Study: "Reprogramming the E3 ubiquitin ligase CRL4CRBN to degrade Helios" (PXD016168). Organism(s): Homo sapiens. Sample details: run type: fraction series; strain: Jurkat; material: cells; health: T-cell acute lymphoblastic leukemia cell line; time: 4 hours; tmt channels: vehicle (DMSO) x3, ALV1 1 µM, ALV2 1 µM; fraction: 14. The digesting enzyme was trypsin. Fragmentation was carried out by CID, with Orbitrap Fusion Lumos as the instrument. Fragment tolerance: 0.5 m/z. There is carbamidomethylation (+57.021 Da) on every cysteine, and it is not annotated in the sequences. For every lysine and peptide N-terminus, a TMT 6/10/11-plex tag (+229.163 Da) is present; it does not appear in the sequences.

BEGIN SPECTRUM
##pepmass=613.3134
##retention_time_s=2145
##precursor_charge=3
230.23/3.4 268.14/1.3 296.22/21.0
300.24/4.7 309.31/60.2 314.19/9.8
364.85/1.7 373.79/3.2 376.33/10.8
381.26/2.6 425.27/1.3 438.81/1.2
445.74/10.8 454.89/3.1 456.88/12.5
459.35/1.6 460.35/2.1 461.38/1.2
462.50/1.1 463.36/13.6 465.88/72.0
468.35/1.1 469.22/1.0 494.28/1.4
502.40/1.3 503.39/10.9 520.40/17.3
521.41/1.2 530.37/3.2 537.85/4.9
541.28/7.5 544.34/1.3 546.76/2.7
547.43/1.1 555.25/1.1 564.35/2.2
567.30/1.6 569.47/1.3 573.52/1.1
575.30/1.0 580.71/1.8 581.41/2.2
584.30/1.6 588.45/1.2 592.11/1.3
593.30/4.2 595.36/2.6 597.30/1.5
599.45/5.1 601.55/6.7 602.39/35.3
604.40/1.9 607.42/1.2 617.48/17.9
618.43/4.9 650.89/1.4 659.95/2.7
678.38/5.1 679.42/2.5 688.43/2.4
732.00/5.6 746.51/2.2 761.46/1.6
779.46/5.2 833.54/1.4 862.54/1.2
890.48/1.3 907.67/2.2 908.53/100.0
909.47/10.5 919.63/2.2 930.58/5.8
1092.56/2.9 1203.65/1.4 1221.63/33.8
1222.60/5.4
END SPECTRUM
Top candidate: ETSMTEPSEPGSK
Confidence in the match: 0.99
Modified residues: only the fixed ones
Intensity explained: 79%
Bond coverage: 10 of 12
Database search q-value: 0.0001
Order taken from the database: E1-T2, S3-M4
Fragment annotation: [(309.31, "y4++"), (373.79, "y5++"), (376.33, "y1"), (445.74, "b6-H2O++"), (454.89, "b6++"), (456.88, "y7-H2O++"), (460.35, "b2"), (463.36, "y2"), (465.88, "y7++"), (503.39, "b7++ or y3-NH3"), (520.40, "y3"), (521.41, "y3 isotope"), (537.85, "b8-H2O++"), (546.76, "b8++"), (599.45, "y4-H2O"), (602.39, "b9-H2O++"), (617.48, "y4"), (618.43, "y4 isotope"), (659.95, "b10++"), (678.38, "b4"), (688.43, "b11++"), (746.51, "y5"), (779.46, "b5"), (833.54, "y6"), (908.53, "b6"), (909.47, "b6 isotope"), (930.58, "y7"), (1092.56, "b8"), (1221.63, "b9"), (1222.60, "b9 isotope")]